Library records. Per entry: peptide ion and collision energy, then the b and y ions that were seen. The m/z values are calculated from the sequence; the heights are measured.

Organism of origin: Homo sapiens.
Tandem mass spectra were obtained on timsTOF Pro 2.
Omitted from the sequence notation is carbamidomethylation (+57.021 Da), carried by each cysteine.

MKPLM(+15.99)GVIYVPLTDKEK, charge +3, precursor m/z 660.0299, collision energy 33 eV
276.155	406	y_2
404.250	491	y_3
415.735	581	y_7^2+
525.280	768	b_9^2+
574.814	446	b_10^2+
603.342	756	y_10^2+
620.325	418	y_5
674.336	215	b_6
733.409	367	y_6
773.405	378	b_7
830.462	999	y_7
886.489	384	b_8
929.530	446	y_8
1049.552	469	b_9
1092.594	186	y_9
1148.621	237	b_10

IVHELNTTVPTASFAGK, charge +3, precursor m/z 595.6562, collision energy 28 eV
275.171	394	y_3
389.708	999	y_8^2+
479.261	474	b_4
580.309	627	y_6
592.345	620	b_5
681.357	839	y_7
682.364	372	b_13^2+
706.388	569	b_6
778.409	751	y_8
836.439	715	y_16^2+
877.478	576	y_9
908.484	926	b_8
1079.573	211	y_11

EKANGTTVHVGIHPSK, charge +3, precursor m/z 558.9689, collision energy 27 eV
258.145	679	b_2
331.198	608	y_3
437.748	744	y_8^2+
443.225	423	b_4
581.341	402	y_5
588.330	445	y_11^2+
604.325	456	b_12^2+
616.841	803	y_12^2+
638.362	293	y_6
672.855	597	b_13^2+
673.862	841	y_13^2+
709.381	999	y_14^2+
737.430	71	y_7
801.410	413	b_8
874.489	364	y_8

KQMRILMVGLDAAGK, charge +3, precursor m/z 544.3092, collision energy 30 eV
275.171	603	y_3
346.208	758	y_4
431.229	431	y_9^2+
461.235	494	y_5
544.302	321	b_4
544.313	482	y_11^2+
631.341	500	y_7
657.386	568	b_5
730.409	350	y_8
861.450	999	y_9
974.534	264	y_10

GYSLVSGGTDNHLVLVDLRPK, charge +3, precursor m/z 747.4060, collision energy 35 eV
308.124	708	b_3
421.208	405	b_4
513.351	607	y_4
520.277	360	b_5
595.374	999	y_10^2+
607.309	582	b_6
628.378	752	y_5
652.396	411	y_11^2+
721.352	626	b_8
727.446	822	y_6
757.386	506	b_15^2+
760.433	563	y_13^2+
788.944	461	y_14^2+
817.455	689	y_15^2+
840.530	512	y_7
860.971	632	y_16^2+
910.505	986	y_17^2+
939.599	449	y_8
967.047	708	y_18^2+
1010.563	480	y_19^2+
1052.683	335	y_9
1400.680	360	b_14
1418.811	76	y_12

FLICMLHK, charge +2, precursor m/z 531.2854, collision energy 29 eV
397.256	423	y_3
534.274	311	b_4
688.327	192	y_5
801.411	999	y_6
914.495	373	y_7